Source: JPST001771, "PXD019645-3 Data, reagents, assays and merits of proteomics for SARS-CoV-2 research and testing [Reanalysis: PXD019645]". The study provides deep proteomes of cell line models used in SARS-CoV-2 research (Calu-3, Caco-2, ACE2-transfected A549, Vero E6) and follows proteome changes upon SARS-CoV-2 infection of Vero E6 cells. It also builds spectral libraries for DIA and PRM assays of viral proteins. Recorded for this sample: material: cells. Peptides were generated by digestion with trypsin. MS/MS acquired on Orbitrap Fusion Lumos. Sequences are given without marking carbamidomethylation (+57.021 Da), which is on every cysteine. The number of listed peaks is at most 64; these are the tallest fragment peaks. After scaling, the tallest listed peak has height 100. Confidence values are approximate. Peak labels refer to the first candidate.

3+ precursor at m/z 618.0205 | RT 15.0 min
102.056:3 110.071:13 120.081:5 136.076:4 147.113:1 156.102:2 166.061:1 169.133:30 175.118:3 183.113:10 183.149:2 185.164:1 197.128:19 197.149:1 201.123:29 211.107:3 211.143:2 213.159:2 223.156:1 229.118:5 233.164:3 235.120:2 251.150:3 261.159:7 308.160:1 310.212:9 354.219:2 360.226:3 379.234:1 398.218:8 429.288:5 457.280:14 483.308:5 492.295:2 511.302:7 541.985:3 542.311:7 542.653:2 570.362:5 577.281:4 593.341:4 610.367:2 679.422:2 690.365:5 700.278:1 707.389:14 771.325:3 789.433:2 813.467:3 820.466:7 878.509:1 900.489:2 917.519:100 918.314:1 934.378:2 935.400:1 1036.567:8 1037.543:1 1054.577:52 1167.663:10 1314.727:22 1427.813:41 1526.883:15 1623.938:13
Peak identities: 175.12 = y_1, 492.30 = y_4, 593.34 = y_5, 707.39 = y_6, 820.47 = y_7, 917.52 = y_8, 1054.58 = y_9, 1167.66 = y_10, 1314.73 = y_11, 1427.81 = y_12, 1526.88 = y_13, 1623.94 = y_14, 541.99 = y_14³⁺, 229.12 = b_2, 900.49 = y_8-NH3, 1036.57 = y_9-H2O, 1037.54 = y_9-NH3, 211.11 = b_2-H2O, 308.16 = b_3-H2O, 102.06 = a_1, 201.12 = a_2, 169.13 = internal VP-CO, 183.15 = internal PL-CO, 185.16 = internal VI-CO, 197.13 = internal VP, 211.14 = internal PL, 213.16 = internal VI, 223.16 = internal IH-CO, 233.16 = internal IF-CO, 235.12 = internal HP, 251.15 = internal IH, 261.16 = internal IF, 310.21 = internal PVI, 360.23 = internal VIF, 398.22 = internal FIH, 457.28 = internal PVIF, 511.30 = internal IFIH, 570.36 = internal PVIFI, 110.07 = imm. H, 120.08 = imm. F
Top candidate: EVPVIFIHPLNTGLFR
Reliability: 0.99
Could also be: none close
Modifications: none | Molecular formula: C89H138N22O21 | Theoretical neutral mass: 1851.0407 Da | Precursor mass error: -0.5 ppm | Order not shown by the fragments: E1-V2, G13-F15